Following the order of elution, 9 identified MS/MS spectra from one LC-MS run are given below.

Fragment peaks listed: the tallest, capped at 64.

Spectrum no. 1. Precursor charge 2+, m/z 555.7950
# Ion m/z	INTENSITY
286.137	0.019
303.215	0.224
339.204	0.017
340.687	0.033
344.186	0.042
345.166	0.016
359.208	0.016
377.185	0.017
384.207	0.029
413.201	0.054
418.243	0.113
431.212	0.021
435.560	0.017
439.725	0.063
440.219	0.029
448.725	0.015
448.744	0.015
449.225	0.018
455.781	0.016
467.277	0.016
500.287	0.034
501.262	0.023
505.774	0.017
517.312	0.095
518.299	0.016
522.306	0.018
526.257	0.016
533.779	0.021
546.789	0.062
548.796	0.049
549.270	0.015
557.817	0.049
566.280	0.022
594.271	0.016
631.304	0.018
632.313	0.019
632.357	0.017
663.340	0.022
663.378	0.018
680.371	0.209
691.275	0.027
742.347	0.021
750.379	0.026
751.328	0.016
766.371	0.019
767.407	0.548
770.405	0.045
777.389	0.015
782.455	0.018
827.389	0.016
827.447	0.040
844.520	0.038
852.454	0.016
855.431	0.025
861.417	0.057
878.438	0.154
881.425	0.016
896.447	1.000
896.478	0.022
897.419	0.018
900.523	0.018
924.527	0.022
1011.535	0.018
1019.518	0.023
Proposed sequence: TIESYVDKR
Probability correct: 99%
Other possibilities: none found
Fragment annotation:
303.22: y_2
340.69: y_5++
344.19: b_3
384.21: y_6++
413.20: b_4-H2O
418.24: y_3
431.21: b_4
439.73: y_7-H2O++
440.22: y_7-NH3++
448.73: y_7++
500.29: y_4-NH3
517.31: y_4
546.79: prec-H2O++
566.28: a_5
594.27: b_5
663.34: y_5-NH3
680.37: y_5
750.38: y_6-NH3
767.41: y_6
878.44: y_7-H2O
896.45: y_7

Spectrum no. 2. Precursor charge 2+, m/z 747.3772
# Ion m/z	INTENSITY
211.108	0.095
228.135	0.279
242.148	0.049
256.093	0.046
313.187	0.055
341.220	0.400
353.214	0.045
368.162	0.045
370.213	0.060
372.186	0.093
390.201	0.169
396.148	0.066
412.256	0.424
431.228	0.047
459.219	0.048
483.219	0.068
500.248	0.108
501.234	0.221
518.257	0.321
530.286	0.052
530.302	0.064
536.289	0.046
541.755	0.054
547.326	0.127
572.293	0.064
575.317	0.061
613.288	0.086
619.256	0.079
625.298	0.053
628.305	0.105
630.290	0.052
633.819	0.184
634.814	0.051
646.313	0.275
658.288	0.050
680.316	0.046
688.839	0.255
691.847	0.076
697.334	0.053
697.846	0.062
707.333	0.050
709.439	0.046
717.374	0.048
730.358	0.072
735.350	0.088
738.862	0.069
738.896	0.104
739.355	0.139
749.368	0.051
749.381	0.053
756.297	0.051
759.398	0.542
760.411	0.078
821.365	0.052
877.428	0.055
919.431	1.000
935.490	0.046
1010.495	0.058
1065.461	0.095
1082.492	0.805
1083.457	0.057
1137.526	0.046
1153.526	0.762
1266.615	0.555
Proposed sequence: VQLAYC(cam)LQQQDK
Probability correct: 99%
Other possibilities: none found
Fragment annotation:
211.11: b_2-NH3
228.14: b_2
242.15: internal QL
313.19: internal QLA
341.22: b_3
372.19: y_3-H2O
390.20: y_3
412.26: b_4
500.25: y_4-H2O
501.23: y_4-NH3
518.26: y_4
541.76: y_8++
547.33: a_5
575.32: b_5
625.30: y_10-NH3++
628.31: y_5-H2O
633.82: y_10++
646.31: y_5
688.84: y_11-H2O++
697.85: y_11++
735.35: b_6
738.86: prec-NH3++
759.40: y_6
919.43: y_7
1065.46: y_8-NH3
1082.49: y_8
1153.53: y_9
1266.62: y_10

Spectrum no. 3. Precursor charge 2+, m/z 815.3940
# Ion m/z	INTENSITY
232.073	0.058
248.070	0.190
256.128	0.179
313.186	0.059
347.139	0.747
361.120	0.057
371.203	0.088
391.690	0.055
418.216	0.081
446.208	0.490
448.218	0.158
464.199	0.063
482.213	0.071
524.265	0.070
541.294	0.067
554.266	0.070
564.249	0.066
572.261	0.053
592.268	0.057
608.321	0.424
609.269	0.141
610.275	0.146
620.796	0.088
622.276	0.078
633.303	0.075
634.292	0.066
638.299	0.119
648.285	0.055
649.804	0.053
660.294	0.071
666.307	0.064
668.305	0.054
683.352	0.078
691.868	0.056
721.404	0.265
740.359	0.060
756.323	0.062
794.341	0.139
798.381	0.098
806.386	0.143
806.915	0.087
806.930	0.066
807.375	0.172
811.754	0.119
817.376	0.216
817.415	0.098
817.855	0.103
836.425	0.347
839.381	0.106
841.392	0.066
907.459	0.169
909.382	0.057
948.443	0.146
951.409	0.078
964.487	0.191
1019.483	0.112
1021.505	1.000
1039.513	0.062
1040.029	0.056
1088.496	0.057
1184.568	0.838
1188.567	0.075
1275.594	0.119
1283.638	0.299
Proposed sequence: SC(cam)VVYGGADIGFQTR
Probability correct: 99%
Other possibilities: none found
Fragment annotation:
248.07: b_2
347.14: b_3
446.21: b_4
608.32: y_5
609.27: b_5
648.29: b_6-H2O
683.35: y_13-NH3++
721.40: y_6
794.34: b_8
806.39: prec-H2O++
836.43: y_7
907.46: y_8
909.38: b_9
964.49: y_9
1021.51: y_10
1184.57: y_11
1283.64: y_12

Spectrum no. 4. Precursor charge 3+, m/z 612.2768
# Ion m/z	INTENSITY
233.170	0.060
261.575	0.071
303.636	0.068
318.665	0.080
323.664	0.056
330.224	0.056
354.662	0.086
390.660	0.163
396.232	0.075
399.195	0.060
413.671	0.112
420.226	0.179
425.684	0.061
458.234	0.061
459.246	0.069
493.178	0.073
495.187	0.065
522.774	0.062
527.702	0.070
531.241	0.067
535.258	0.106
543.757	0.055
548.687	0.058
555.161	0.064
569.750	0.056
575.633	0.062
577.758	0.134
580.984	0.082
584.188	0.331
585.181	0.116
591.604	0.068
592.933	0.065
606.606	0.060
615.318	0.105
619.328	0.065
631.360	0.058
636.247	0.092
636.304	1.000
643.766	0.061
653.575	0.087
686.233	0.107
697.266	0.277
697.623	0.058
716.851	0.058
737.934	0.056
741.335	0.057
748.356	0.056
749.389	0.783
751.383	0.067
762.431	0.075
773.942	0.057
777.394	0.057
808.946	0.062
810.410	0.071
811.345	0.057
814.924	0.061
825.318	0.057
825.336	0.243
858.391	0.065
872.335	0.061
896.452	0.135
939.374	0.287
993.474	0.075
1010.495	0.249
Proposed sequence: GHNDC(cam)IQNFITDC(cam)LK
Probability correct: 99%
Other possibilities: none found
Fragment annotation:
420.23: y_3
535.26: y_4
584.19: b_5
606.61: prec-NH3+++
636.30: y_5
697.27: b_6
749.39: y_6
825.34: b_7
896.45: y_7
939.37: b_8
993.47: y_8-NH3
1010.50: y_8

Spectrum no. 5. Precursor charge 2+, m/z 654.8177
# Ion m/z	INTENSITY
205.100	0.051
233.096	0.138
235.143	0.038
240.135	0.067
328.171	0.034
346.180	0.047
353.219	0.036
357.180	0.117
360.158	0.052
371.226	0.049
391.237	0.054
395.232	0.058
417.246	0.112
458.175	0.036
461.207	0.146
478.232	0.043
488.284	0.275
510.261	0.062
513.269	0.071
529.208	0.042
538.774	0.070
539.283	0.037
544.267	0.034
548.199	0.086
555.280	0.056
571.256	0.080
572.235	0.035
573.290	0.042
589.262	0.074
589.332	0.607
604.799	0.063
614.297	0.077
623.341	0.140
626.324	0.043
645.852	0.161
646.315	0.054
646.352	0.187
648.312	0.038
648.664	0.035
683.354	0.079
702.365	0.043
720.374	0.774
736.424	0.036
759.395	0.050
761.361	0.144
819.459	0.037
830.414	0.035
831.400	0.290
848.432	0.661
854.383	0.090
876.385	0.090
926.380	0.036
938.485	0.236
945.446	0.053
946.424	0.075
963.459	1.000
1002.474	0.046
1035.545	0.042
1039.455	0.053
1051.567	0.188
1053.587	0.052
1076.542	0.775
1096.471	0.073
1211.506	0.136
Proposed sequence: TMLDQMTALER
Probability correct: 99%
Other possibilities: none found
Fragment annotation:
205.10: a_2
233.10: b_2
328.17: b_3-H2O
346.18: b_3
357.18: internal LDQ
360.16: internal MLD
417.25: y_3
461.21: b_4
488.28: y_4
538.77: y_9++
571.26: b_5-H2O
572.24: b_5-NH3
589.26: b_5
589.33: y_5
702.37: y_6-H2O
720.37: y_6
830.41: y_7-H2O
831.40: y_7-NH3
848.43: y_7
945.45: y_8-H2O
946.42: y_8-NH3
963.46: y_8
1076.54: y_9

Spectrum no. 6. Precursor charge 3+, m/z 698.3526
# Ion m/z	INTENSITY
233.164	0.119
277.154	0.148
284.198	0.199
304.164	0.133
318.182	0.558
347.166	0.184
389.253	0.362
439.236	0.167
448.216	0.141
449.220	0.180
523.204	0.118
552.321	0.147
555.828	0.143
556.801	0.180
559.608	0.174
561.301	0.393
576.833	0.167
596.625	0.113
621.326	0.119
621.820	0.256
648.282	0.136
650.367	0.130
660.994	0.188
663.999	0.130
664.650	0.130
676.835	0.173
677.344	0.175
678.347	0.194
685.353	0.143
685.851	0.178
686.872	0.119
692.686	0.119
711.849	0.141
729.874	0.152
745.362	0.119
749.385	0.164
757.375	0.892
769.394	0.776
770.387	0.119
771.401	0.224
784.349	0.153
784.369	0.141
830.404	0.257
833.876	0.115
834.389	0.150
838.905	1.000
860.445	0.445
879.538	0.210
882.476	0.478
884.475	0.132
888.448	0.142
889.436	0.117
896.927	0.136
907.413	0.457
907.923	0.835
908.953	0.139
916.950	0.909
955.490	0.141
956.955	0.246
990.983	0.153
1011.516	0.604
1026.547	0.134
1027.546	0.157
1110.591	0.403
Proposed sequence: LFGVYGSQMVELAHLTGDR
Probability correct: 99%
Other possibilities: none found
Fragment annotation:
233.16: a_2
304.16: internal FGV
318.18: b_3
347.17: y_3
448.22: y_4
561.30: y_5
621.33: y_11++
676.84: y_12-NH3++
685.35: y_12++
685.85: y_12++ 13C
692.69: prec-NH3+++
757.38: y_14++
769.39: y_7
830.40: y_15-NH3++
838.91: y_15++
882.48: y_8
888.45: y_16++
916.95: y_17++
1011.52: y_9
1110.59: y_10

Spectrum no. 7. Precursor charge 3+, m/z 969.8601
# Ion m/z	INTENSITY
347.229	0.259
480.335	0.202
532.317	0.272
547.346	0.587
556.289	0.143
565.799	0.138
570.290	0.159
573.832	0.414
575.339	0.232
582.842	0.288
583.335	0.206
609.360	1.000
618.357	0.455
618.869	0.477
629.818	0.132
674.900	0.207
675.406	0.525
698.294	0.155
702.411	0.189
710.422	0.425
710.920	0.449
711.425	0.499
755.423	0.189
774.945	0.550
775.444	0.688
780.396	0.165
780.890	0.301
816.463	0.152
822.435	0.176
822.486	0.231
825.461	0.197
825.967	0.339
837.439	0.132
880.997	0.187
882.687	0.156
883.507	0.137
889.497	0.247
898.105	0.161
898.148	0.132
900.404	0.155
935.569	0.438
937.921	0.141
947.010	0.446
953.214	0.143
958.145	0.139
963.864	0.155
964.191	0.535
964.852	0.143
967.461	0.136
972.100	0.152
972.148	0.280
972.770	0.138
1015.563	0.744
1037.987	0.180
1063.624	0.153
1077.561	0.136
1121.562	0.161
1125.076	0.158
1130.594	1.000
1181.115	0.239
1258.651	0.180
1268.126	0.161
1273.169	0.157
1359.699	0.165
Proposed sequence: RPLIDQVIQTALAETQDPEEISITVK
Probability correct: 95%
Other possibilities: none found
Fragment annotation:
347.23: y_3
480.34: b_4
532.32: b_9++
547.35: y_5
565.80: y_10++
573.83: b_10-H2O++
582.84: b_10++
609.36: b_11-H2O++
618.36: b_11++
629.82: y_11++
674.90: b_12++
710.42: b_13++
710.92: b_13++ 13C
711.43: b_13++ 13C2
774.95: b_14++
775.44: b_14++ 13C
780.40: y_14++
816.46: b_15-H2O++
822.49: b_7
825.46: b_15++
825.97: b_15++ 13C
881.00: b_16-NH3++
889.50: b_16++
935.57: b_8
947.01: b_17++
963.86: prec-H2O+++
964.19: prec-NH3+++
1015.56: y_9
1063.62: b_9
1130.59: y_10
1181.12: b_21++
1258.65: y_11
1359.70: y_12

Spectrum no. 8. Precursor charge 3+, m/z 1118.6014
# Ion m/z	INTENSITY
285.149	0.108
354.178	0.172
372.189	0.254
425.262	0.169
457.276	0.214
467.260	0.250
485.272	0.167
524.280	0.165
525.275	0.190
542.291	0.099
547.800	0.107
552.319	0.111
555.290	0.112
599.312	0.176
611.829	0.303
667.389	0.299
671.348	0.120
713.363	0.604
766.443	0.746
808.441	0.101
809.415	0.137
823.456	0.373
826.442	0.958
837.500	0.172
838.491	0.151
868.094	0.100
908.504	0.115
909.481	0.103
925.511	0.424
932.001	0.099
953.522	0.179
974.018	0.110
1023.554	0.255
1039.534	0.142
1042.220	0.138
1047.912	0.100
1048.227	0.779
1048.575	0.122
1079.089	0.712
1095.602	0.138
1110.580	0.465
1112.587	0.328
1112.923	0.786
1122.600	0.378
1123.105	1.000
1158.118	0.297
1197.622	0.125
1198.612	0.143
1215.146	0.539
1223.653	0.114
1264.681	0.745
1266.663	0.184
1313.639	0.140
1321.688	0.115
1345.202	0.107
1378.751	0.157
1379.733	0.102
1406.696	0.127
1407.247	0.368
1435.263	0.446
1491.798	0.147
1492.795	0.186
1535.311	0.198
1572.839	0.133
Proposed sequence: NVASLGGNIVNASPISDVNPVLQAADAVLELHR
Probability correct: 99%
Other possibilities: none found
Fragment annotation:
354.18: b_4-H2O
372.19: b_4
425.26: y_3
457.28: a_5
467.26: b_5-H2O
485.27: b_5
524.28: b_6-H2O
525.28: b_6-NH3
542.29: b_6
547.80: y_10++
599.31: b_7
611.83: y_11++
667.39: y_5
713.36: b_8
808.44: b_9-H2O
809.42: b_9-NH3
823.46: y_15++
826.44: b_9
837.50: y_7
925.51: b_10
974.02: y_18++
1023.55: y_9
1079.09: y_20++
1110.58: b_12
1112.59: prec-H2O+++
1112.92: prec-NH3+++
1122.60: y_21++
1158.12: y_22++
1197.62: b_13
1215.15: y_23++
1264.68: y_24++
1435.26: y_28++
1491.80: y_29++
1535.31: y_30++

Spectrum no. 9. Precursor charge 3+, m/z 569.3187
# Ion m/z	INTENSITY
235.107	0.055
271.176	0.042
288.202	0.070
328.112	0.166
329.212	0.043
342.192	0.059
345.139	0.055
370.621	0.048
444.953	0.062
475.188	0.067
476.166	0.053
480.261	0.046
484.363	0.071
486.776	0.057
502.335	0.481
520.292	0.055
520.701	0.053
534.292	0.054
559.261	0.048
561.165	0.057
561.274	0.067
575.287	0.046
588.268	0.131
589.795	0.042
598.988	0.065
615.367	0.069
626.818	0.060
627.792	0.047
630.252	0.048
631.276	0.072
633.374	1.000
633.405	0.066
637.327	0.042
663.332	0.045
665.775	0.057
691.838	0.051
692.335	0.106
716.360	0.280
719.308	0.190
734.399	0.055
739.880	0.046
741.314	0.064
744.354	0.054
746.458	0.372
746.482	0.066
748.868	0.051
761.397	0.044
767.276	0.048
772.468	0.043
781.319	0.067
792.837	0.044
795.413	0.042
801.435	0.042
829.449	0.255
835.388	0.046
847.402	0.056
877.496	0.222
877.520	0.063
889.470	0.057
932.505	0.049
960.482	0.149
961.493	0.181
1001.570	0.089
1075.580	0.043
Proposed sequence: IKPDDFLMIMTLLR
Probability correct: 90%
Other possibilities: none found
Fragment annotation:
271.18: y_2-NH3
288.20: y_2
328.11: internal PDD
502.34: y_4
588.27: internal PDDFL
615.37: y_5-H2O
633.37: y_5
716.36: b_6
719.31: internal PDDFLM
746.46: y_6
829.45: b_7
877.50: y_7
960.48: b_8
961.49: b_8 13C

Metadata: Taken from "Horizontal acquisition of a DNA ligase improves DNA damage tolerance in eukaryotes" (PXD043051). Sample source (organism): Adineta vaga. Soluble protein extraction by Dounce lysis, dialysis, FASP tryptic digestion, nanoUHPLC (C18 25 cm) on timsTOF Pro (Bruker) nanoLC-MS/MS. Experimental condition: material: whole animal soluble protein extract. Enzyme used for proteolysis: trypsin. Which instrument? timsTOF Pro.